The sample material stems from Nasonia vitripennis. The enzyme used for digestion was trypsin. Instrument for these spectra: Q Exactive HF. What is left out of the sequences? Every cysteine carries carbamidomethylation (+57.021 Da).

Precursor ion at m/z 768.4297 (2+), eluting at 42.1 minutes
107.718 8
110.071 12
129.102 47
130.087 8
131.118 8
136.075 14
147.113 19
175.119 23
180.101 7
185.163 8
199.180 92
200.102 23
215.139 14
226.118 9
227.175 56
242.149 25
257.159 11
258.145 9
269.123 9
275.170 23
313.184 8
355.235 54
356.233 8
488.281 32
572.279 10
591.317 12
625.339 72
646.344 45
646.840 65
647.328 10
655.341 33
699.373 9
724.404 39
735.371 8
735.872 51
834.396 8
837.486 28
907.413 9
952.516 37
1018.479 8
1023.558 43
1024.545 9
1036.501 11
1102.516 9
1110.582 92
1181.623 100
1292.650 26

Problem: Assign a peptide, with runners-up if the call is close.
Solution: LLQASADIVHNVQK
Estimated probability: 99%
Other candidates: -

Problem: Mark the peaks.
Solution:
110.071 imm. H
129.102 y1-H2O
130.087 y1-NH3
147.113 y1
199.180 a2
200.102 QA internal
227.175 b2
242.149 LQ internal
257.159 y2-H2O
258.145 y2-NH3
275.170 y2
313.184 LQA internal
355.235 b3
488.281 y4
591.317 y11++
625.339 y5
646.344 y12-H2O++
646.840 y12-NH3++
655.341 y12++
699.373 b7
724.404 y6
837.486 y7
952.516 y8
1023.558 y9
1110.582 y10
1181.623 y11
1292.650 y12-NH3